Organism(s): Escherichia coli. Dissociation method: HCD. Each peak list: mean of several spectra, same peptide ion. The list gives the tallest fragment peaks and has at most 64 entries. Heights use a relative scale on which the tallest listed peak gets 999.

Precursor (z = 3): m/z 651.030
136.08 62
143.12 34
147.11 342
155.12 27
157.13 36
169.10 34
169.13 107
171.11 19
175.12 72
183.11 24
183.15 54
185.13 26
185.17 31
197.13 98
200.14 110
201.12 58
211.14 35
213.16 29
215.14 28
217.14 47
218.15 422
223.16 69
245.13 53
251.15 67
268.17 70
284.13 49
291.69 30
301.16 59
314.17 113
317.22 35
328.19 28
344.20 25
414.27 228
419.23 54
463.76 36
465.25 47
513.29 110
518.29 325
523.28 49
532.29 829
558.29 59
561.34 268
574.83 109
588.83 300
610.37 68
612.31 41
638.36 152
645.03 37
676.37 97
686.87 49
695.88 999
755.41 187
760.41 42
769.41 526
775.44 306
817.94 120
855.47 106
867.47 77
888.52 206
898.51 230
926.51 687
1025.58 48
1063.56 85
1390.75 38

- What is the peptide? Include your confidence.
  1. SGRLPVTSGAHIVDFPVAK | 99%

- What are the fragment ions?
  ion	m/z
VA-CO internal	143.12
y1	147.11
PV-CO internal	169.13
VA internal	171.11
LP-CO internal	183.15
IV-CO internal	185.17
PV internal	197.13
y2-H2O	200.14
y2-NH3	201.12
LP internal	211.14
IV internal	213.16
FP-CO internal	217.14
y2	218.15
HI-CO internal	223.16
FP internal	245.13
HI internal	251.15
PVA internal	268.17
b3-NH3	284.13
b3	301.16
y3	317.22
IVD internal	328.19
FPV internal	344.20
y4	414.27
b9-H2O²⁺	419.23
b10²⁺	463.76
HIVD internal	465.25
y9²⁺	513.29
b11-H2O²⁺	523.28
b11²⁺	532.29
y5	561.34
b12²⁺	588.83
b6	610.37
b13²⁺	638.36
precursor-H2O³⁺	645.03
y6	676.37
b14-H2O²⁺	686.87
b14²⁺	695.88
b15-H2O²⁺	760.41
b15²⁺	769.41
y7	775.44
b16²⁺	817.94
b9	855.47
b17²⁺	867.47
y8	888.52
a10	898.51
b10	926.51
y9	1025.58
b11	1063.56
b14	1390.75

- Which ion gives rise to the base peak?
  Peak m/z 695.88 -> b14²⁺: the first 14 residues (SGRLPVTSGAHIVD), charge 2+.

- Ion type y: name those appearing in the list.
  y1, y2, y3, y4, y5, y6, y7, y8 and y9.

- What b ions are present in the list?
  b3, b6, b9, b10, b11, b12, b13, b14, b15, b16 and b17.

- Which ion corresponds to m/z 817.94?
  The identity of the m/z 817.94 peak is b16²⁺: the first 16 residues (SGRLPVTSGAHIVDFP), charge 2+.